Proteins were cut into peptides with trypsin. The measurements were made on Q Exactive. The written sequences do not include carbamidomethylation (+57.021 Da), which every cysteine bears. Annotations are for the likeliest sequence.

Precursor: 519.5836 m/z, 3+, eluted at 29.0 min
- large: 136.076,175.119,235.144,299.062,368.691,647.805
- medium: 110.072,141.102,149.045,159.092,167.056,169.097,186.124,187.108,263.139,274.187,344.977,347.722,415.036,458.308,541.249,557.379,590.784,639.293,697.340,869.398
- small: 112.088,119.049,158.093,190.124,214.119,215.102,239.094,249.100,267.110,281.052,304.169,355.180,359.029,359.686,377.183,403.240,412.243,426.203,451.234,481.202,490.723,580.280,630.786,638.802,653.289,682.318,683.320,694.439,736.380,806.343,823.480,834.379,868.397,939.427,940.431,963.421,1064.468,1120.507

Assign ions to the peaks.
y1 175.119, y3 451.234, y4++ 304.169, y5 736.380, y5++ 368.691, y6++ 426.203, y7++ 490.723, y8++ 541.249, y9++ 590.784, y10++ 647.805, y11++ 697.340, b2 263.139, b3 377.183, y1-NH3 158.093, y5-H2O++ 359.686, y6-NH3 834.379, y7-NH3 963.421, y8-NH3 1064.468, y10-H2O++ 638.802, y10-NH3++ 639.293, a2 235.144, internal VN-CO 186.124, internal VN 214.119, imm(R-NH3) 112.088, imm(Y) 136.076

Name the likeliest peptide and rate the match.
YVNVTEDERFER (99%)